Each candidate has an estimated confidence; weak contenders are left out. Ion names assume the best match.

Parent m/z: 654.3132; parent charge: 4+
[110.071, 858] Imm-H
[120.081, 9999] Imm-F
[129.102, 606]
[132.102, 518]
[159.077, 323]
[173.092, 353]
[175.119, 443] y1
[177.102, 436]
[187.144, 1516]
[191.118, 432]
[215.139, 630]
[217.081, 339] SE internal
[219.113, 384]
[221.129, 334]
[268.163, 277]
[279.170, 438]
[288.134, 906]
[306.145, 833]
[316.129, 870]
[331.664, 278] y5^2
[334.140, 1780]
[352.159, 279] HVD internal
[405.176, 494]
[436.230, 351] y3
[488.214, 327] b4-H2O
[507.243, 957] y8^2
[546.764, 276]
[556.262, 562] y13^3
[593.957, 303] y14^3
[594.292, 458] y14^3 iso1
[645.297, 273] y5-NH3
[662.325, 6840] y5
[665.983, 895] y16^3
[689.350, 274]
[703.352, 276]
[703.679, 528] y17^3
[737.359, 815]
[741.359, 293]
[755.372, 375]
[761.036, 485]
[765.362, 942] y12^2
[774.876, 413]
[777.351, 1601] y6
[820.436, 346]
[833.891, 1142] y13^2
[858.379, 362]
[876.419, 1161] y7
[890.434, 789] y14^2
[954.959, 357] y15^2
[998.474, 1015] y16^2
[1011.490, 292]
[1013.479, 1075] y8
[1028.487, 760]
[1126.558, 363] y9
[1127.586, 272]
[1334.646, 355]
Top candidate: (ac)-TFSQLSELHC(cam)DKLHVDPENFR
P(correct): 99%
Close rivals: none
Formula: C114H172N32O37S; Calculated mass: 2613.2282 Da; Precursor error: -1.7 ppm; Explained intensity: 66%; From protein: Hemoglobin subunit delta (HBD, P02042); Taxon: Homo sapiens; Measured neutral mass: 2613.224 Da; Order not fixed by the main ion series: T1-Q4, C10-K12, P17-E18, N19-F20

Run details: The sample was sourced from Homo sapiens. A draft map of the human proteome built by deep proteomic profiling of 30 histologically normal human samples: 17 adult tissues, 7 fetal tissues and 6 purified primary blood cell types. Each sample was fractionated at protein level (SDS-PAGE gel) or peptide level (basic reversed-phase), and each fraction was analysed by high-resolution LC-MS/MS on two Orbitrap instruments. Recorded for this sample: clinical group: histologically normal; time: adult; material: gallbladder; extract: SDS-PAGE gel protein fractionation; method: gel fractionation, LTQ Orbitrap Elite; fraction: 23. Fragmentation was done with HCD.